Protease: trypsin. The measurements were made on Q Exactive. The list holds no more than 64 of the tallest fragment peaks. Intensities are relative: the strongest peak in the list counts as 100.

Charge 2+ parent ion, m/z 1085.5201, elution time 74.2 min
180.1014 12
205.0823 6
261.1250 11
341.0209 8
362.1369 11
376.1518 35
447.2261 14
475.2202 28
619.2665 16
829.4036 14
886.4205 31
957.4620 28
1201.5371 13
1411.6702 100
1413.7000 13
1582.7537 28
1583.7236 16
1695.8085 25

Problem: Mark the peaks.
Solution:
y5	619.27
y7	829.40
y8	886.42
y9	957.46
y11	1201.54
y13	1411.67
y15	1582.75
y16	1695.81
b2	261.13
b3	376.15
b4	475.22
a4	447.23
internal M(+15.99)DV	362.14

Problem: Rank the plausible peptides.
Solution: {"IM(+15.99)DVLGNPIDEAGPIGEEER": "high"}